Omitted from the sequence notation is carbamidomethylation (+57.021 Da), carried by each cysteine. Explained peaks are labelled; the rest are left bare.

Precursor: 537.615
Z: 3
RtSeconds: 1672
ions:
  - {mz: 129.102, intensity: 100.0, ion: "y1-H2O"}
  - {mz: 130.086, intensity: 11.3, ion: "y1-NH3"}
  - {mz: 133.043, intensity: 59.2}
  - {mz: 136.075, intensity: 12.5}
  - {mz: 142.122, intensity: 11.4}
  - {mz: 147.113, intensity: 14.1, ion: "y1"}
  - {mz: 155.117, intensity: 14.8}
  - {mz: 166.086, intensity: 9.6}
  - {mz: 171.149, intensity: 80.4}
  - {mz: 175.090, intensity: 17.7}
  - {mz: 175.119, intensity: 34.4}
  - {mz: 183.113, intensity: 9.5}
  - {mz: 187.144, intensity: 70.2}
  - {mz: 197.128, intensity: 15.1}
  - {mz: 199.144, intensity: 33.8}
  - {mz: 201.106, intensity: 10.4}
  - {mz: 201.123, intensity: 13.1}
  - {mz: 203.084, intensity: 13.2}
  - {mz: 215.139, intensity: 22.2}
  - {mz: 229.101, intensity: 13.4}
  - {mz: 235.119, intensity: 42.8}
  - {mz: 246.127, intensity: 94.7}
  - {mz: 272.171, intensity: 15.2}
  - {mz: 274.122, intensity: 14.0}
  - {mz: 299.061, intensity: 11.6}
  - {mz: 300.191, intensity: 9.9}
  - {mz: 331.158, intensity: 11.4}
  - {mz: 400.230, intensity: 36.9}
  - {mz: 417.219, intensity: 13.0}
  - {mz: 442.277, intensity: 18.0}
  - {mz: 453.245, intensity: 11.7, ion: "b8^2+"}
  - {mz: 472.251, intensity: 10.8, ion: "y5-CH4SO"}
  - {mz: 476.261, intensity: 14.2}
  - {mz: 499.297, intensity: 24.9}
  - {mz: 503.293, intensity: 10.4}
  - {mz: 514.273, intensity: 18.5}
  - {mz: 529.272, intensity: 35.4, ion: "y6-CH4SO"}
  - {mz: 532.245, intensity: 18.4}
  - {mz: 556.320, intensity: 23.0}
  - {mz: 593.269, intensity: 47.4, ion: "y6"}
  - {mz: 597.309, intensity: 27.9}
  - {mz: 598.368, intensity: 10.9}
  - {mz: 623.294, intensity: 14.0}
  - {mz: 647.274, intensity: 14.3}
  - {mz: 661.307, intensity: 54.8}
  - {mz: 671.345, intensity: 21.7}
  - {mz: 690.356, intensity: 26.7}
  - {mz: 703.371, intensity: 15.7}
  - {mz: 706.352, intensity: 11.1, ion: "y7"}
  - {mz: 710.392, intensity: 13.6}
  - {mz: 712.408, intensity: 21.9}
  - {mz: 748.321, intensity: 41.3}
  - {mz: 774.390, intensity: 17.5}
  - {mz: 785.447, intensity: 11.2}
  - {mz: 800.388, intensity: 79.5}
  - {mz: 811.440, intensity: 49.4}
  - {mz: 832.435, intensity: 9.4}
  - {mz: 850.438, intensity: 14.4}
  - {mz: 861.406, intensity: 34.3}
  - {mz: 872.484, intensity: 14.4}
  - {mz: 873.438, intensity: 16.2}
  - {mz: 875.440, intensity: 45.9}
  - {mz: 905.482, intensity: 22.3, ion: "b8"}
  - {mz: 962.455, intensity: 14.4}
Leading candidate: SKPHIQVDIGGGQM[+15.9949]K
Certainty: 60%
Probably mixed in: CLEDNPAVR [z=2] - y1 175.119 | b2 274.122 | y4 442.277 | y5 556.320 | y6 671.345 | y7 800.388

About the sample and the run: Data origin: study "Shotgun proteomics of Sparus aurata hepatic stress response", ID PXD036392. Taxonomy: Sparus aurata. Enzyme: trypsin. MS/MS acquired on Q Exactive.